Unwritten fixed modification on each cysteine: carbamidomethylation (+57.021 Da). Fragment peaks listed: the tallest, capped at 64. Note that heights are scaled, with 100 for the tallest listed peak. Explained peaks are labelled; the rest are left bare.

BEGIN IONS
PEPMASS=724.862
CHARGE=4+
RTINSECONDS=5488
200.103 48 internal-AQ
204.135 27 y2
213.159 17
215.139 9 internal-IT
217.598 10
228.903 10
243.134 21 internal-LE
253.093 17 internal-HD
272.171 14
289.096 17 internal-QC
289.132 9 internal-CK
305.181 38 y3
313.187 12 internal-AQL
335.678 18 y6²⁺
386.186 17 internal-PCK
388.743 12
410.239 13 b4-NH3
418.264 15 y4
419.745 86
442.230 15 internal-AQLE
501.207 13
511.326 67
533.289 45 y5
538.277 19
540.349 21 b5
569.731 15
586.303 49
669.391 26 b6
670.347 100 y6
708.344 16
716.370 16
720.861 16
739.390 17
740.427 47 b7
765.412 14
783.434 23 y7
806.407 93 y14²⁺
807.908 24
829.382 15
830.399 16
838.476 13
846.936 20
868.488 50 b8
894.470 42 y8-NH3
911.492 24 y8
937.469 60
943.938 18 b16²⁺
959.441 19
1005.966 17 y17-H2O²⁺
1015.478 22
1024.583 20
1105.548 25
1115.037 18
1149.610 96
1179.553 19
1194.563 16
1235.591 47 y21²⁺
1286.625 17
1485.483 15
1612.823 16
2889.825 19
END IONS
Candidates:
- KVAQLEAQCQEPCKDTVQIHDITGK | confident
Elemental formula: C121H202N36O42S2
Calculated mass: 2895.4219 Da
Backbone bonds with an ion: 14 of 24
Measured neutral mass: 2895.419 Da
Residues the ladder does not order: K1-Q4, C9-E11, P12-T16, G24-K25

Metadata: Species of origin: Homo sapiens. Sample conditions: material: omental adipose tissue; method: label-free, Q Exactive. MS2 fragmentation method: HCD.